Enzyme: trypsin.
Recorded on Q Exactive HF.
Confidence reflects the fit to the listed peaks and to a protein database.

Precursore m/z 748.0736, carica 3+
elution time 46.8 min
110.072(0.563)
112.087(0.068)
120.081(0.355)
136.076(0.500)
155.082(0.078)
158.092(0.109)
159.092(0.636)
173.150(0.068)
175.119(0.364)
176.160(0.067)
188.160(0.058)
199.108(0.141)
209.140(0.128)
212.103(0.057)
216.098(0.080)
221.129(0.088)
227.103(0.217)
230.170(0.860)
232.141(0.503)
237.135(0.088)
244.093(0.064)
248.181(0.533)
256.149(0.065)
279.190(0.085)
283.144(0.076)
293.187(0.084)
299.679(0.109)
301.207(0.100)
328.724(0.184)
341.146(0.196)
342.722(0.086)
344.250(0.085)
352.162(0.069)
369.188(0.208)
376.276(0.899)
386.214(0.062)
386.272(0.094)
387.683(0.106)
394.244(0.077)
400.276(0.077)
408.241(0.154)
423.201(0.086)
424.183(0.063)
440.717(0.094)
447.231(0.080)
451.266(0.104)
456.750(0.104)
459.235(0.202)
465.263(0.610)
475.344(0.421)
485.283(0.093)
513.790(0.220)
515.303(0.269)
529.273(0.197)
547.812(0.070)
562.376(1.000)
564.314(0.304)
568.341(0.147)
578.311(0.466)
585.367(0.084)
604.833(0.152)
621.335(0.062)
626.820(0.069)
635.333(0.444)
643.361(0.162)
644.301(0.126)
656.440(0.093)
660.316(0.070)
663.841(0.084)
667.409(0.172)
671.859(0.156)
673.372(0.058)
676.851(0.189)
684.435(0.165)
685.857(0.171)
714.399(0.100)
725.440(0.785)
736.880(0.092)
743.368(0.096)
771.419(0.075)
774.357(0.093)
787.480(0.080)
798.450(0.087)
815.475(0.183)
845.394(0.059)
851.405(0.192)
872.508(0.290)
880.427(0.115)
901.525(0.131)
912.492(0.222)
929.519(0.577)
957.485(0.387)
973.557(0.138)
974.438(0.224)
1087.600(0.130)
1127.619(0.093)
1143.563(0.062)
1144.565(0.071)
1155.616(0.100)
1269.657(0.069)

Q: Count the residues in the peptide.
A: It has 15 residues.

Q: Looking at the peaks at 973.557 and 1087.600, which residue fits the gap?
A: Observed 114.043, residue mass 114.043, matched to asparagine (N).

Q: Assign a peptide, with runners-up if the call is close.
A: [+229.1629]-RQAVMNPENTFYSVK[+229.1629] - high, 99%

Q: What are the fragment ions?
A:
  376.276 y1
  475.344 y2
  562.376 y3
  725.440 y4
  872.508 y5
  973.557 y6
  1087.600 y7
  386.272 b1
  585.367 b3
  293.187 b3++
  684.435 b4
  342.722 b4++
  815.475 b5
  408.241 b5++
  929.519 b6
  465.263 b6++
  513.790 b7++
  1155.616 b8
  578.311 b8++
  1269.657 b9
  635.333 b9++
  685.857 b10++
  568.341 b3-NH3
  667.409 b4-NH3
  798.450 b5-NH3
  912.492 b6-NH3
  456.750 b6-NH3++
  626.820 b9-NH3++
  676.851 b10-H2O++
  656.440 a4
  787.480 a5
  901.525 a6
  1127.619 a8
  199.108 internal PE-CO
  212.103 internal NP
  216.098 internal NT
  227.103 internal PE
  244.093 internal EN
  341.146 internal NPE
  112.087 imm. R-NH3
  120.081 imm. F
  136.076 imm. Y
  230.170 whole tag

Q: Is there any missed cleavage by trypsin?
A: 1, located after R1.

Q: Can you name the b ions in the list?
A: b1, b3, b4, b5, b6, b7, b8, b9 and b10.